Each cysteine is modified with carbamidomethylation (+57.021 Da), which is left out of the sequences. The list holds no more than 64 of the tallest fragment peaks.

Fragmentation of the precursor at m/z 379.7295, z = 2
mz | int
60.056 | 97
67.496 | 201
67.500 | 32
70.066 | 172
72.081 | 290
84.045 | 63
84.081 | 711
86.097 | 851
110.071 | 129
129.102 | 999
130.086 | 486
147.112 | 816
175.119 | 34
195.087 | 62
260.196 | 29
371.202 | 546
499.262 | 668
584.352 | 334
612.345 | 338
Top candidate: KANGQIK
Posterior probability: 55%
Measured neutral mass: 757.444 Da
Fragment matches: immonium Q-NH3 (84.05) | immonium K-NH3 (84.08) | immonium L/I (86.10) | y1-H2O (129.10) | y1-NH3 (130.09) | y1 (147.11) | y2 (260.20) | b4 (371.20) | b5 (499.26) | a6 (584.35) | b6 (612.35)

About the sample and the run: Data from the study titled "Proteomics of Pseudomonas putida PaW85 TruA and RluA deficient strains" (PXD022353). The analysed material came from Pseudomonas putida KT2440. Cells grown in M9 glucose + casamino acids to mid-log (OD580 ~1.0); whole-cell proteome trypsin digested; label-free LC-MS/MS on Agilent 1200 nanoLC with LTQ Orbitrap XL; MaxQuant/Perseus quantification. Experimental condition: strain: PaW85 (KT2440 isogenic); material: whole cells; genotype: wild type; medium: M9 glucose + casamino acids; time: mid-log phase. Proteins were subjected to digestion with trypsin. Spectrometer: LTQ Orbitrap XL.